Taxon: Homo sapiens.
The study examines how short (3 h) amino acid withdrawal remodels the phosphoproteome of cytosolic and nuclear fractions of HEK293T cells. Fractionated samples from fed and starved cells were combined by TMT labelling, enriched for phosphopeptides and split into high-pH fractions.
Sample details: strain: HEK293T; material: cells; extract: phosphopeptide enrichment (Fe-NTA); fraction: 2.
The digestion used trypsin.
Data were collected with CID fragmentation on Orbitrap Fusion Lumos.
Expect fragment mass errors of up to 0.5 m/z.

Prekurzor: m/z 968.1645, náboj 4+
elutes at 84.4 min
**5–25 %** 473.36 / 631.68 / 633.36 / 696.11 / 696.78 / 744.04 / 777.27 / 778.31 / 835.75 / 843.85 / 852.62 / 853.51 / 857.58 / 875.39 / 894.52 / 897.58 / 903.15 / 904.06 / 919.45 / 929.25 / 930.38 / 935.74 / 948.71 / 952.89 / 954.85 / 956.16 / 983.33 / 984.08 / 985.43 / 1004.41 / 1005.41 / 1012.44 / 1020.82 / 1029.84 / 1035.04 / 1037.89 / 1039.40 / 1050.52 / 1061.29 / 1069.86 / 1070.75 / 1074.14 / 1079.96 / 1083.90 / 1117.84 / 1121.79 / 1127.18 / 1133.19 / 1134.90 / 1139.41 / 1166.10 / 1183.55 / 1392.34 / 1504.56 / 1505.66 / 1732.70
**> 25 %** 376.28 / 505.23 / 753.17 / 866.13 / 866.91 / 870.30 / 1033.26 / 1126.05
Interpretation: [+229.1629]-EEEEEEEEEINIYAVTEEES[+79.9663]DEEGSQEK[+229.1629]
Assignment confidence: 0.55
Not ruled out: [+229.1629]-EEEEEEEEEINIYAVTEEESDEEGS[+79.9663]QEK[+229.1629] [0.30]; [+229.1629]-EEEEEEEEEINIYAVT[+79.9663]EEESDEEGSQEK[+229.1629] [0.15]
The fragments leave the site open.
Protein match: Pre-mRNA-splicing factor ISY1 homolog (ISY1, Q9ULR0)
Protein's organism: Homo sapiens
Precursor neutral mass: 3868.629 Da
Ion assignments, assuming the first: 376.28 -> y1, 505.23 -> y2, 633.36 -> y3, 777.27 -> y5, 952.89 -> y14^2, 1069.86 -> y16^2, 1126.05 -> y17^2, 1183.55 -> y18^2, 875.39 -> b5, 1004.41 -> b6, 1504.56 -> b10, 753.17 -> b10^2, 983.33 -> b14^2, 1033.26 -> b15^2, 1083.90 -> b16^2, 1020.82 -> y16-98^2, 778.31 -> y5 M+1, 1005.41 -> b6 M+1, 1505.66 -> b10 M+1